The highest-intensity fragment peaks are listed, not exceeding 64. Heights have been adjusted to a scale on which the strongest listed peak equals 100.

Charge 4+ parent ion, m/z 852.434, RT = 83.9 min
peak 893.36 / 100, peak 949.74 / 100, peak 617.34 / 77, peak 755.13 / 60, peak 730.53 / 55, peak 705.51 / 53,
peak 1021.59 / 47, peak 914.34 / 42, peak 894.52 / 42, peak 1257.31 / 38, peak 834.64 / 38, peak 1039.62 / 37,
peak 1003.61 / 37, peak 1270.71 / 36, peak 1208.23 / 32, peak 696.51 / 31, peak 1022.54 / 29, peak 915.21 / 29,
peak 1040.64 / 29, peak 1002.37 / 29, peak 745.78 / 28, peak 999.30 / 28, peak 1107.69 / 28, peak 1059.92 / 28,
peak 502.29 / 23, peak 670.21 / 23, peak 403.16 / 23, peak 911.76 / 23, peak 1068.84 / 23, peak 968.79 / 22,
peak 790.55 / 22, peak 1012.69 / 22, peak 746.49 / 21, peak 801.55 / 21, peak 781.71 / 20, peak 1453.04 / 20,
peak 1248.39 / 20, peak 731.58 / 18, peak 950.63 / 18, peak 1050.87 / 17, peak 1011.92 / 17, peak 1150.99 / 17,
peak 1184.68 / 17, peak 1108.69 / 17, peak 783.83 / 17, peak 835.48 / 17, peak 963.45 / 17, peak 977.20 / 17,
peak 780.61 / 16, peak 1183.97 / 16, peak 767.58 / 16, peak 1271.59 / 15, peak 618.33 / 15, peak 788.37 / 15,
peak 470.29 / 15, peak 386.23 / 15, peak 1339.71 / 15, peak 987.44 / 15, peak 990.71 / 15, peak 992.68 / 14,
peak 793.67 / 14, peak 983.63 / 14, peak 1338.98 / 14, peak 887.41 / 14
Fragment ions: y3 at 403.16 | y4 at 502.29 | y5 at 617.34 | y6 at 730.53 | y7 at 893.36 | y8 at 992.68 | y9 at 1107.69 | y10 at 1270.71 | y13²⁺ at 793.67 | y15²⁺ at 914.34 | y21²⁺ at 1184.68 | b10 at 1039.62 | b13²⁺ at 670.21 | b14²⁺ at 705.51 | b15²⁺ at 755.13 | b16²⁺ at 790.55 | b18²⁺ at 911.76 | b20²⁺ at 1012.69 | b22²⁺ at 1150.99 | b23²⁺ at 1208.23 | y3-NH3 at 386.23 | y17-H2O²⁺ at 990.71 | b10-H2O at 1021.59 | b16-H2O²⁺ at 781.71 | b20-H2O²⁺ at 1003.61 | y16²⁺ or y26³⁺ at 949.74 | y5 iso1 at 618.33 | y6 iso1 at 731.58 | y7 iso1 at 894.52 | b10-H2O iso1 at 1022.54 | b10 iso1 at 1040.64 | y9 iso1 at 1108.69 | y10 iso1 at 1271.59
Match: EFAIVALHSAPSDAVAEIN(+0.98)SLYDVYLDVQQK [0.55]; EFAIVALHSAPSDAVAEINSLYDVYLDVQQK via the M+1 peak [0.30]
The extra dalton could be deamidation or an isotope peak.

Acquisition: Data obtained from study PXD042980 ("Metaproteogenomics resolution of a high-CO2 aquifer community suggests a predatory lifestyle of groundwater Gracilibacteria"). Metaproteogenomics of a high-CO2 cold-water geyser groundwater community enriched in Gracilibacteria, sampled over a 12-day time series. Groundwater was sequentially filtered onto 0.2-µm and 0.1-µm filters; metaproteomes were measured for a time series of 0.2-µm filters, pooled size fractions and a bulk 0.1-µm filter to infer Gracilibacteria lifestyle from expressed proteins. Digestion of the proteins employed trypsin. The mass spectrometer used was LTQ Orbitrap Elite, with CID as the fragmentation method. Fragment masses are of low resolution, good to about 0.5 m/z.